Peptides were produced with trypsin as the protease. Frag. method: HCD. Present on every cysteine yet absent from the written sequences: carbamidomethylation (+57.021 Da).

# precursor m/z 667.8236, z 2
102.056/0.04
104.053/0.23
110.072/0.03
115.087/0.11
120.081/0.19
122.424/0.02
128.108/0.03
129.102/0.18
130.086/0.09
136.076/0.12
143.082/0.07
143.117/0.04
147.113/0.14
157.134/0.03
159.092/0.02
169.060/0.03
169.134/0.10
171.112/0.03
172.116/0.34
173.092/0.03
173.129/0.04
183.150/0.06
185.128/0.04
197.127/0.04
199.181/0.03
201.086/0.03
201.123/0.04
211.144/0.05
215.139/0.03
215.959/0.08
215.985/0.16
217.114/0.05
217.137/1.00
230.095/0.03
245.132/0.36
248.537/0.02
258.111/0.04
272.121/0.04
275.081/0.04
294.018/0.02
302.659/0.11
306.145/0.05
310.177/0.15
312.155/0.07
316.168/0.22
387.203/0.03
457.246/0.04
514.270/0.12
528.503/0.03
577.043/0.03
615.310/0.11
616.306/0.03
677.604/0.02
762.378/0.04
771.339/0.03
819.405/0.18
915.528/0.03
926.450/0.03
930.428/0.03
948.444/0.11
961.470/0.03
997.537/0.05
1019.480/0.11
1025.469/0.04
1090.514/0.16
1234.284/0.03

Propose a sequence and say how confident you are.
1) MLAAEGFTGFYK [99%]

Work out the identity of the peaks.
147.113 [y1]; 310.177 [y2]; 457.246 [y3]; 514.270 [y4]; 615.310 [y5]; 762.378 [y6]; 819.405 [y7]; 948.444 [y8]; 1019.480 [y9]; 1090.514 [y10]; 245.132 [b2]; 316.168 [b3]; 387.203 [b4]; 1025.469 [b10]; 129.102 [y1-18]; 130.086 [y1-17]; 930.428 [y8-18]; 217.137 [a2]; 115.087 [internal AA-28]; 143.082 [internal AA]; 157.134 [internal LA-28]; 173.092 [internal AE-28]; 185.128 [internal LA]; 201.086 [internal AE]; 272.121 [internal AAE]; 306.145 [internal GFT]; 102.056 [imm E]; 104.053 [imm M]; 120.081 [imm F]; 136.076 [imm Y]